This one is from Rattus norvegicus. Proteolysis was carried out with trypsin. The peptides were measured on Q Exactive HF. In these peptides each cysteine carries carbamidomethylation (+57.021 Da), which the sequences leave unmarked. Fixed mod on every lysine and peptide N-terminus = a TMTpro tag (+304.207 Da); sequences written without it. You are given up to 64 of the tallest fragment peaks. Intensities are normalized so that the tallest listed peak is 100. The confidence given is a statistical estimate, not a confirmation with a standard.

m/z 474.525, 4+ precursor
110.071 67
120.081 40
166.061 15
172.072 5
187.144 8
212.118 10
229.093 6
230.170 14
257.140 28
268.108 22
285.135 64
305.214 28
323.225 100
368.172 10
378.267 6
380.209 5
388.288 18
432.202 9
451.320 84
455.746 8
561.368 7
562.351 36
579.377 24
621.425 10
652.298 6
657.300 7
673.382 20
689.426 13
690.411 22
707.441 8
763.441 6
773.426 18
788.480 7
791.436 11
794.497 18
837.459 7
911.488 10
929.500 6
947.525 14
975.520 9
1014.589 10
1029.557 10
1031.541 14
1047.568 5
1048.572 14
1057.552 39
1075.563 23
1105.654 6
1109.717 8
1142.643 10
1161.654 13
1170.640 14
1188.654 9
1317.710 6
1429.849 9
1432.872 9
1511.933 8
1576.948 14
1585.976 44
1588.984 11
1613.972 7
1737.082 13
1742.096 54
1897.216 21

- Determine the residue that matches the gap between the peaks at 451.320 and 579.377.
  Between the peaks lies a gap of 128.057, matching glutamine (Q), for which the residue mass is 128.059.

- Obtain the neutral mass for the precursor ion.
  1894.071 Da [(m/z − 1.00728) × 4].

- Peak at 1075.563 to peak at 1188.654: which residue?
  Delta = 113.091; match: leucine or isoleucine (L/I) (residue mass 113.084).

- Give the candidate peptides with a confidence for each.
  FHFTHTIQQK
ID confidence: high

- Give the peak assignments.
  451.320 is y1 | 110.071 is imm(H) | 120.081 is imm(F) | 1057.552 is b6-H2O | 562.351 is y2-NH3 | 305.214 is cleaved tag | 579.377 is y2 | 1075.563 is b6 | 690.411 is y3-NH3 | 1170.640 is b7-H2O | 689.426 is y3-H2O | 1142.643 is y7-NH3 | 1188.654 is b7 | 707.441 is y3 | 561.368 is y2-H2O | 837.459 is b4 | 1047.568 is a6

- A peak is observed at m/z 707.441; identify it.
  You are looking at y3 at m/z 707.441, which corresponds to the last 3 residues (QQK), charge 1+.

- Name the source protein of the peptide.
  Neurofascin (Nfasc, P97685), residues 217 to 226.